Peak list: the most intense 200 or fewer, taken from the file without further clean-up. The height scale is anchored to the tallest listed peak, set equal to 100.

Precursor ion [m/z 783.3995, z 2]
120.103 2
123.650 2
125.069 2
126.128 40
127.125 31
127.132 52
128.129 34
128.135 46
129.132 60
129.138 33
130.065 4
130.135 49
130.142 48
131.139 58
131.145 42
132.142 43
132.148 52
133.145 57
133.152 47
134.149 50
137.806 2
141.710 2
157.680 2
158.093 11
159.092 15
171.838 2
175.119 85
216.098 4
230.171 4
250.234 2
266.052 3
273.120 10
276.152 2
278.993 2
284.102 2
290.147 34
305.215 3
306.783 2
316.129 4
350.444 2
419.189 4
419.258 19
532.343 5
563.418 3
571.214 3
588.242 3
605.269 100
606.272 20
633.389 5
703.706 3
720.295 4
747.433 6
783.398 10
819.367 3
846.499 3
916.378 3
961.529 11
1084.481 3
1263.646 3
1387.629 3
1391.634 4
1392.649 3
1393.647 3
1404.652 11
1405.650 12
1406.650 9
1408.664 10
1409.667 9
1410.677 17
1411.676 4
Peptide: [+304.2071]-NLTNVDWEDR (99%)
Elemental formula: C61[13C]7H105N17[15N]2O23
Calculated monoisotopic mass: 1564.7806 Da
Mass error: +2.4 ppm
Share of listed intensity explained: 89%
Bonds covered: 9 of 9
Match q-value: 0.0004
Protein match: Glutamate receptor ionotropic, NMDA 2B (Grin2b, Q00960)
Location: 1200-1209
Taxon: Rattus norvegicus
Residues whose order the peaks leave open: none
Peak labels:
605.269: y4
175.119: y1
129.132: reporter ion
131.139: reporter ion
133.145: reporter ion
132.148: reporter ion
127.132: reporter ion
134.149: reporter ion
130.135: reporter ion
130.142: reporter ion
133.152: reporter ion
128.135: reporter ion
132.142: reporter ion
131.145: reporter ion
126.128: reporter ion
128.129: reporter ion
290.147: y2
129.138: reporter ion
127.125: reporter ion
606.272: y4 M+1
419.258: b1
159.092: imm. W
158.093: y1-NH3
961.529: b6
783.398: p^2+
273.120: y2-NH3
747.433: b4
633.389: b3
532.343: b2
316.129: int WE
720.295: y5
419.189: y3
216.098: int TN
819.367: y6
305.215: intact tag
846.499: b5
588.242: y4-NH3
916.378: y7-NH3

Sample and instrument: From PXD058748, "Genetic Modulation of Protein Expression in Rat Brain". Taxonomy: Rattus norvegicus. Conditions of this sample: material: whole brain. Enzyme used for proteolysis: trypsin. The mass spectrometer used was Orbitrap Fusion, with HCD as the fragmentation method.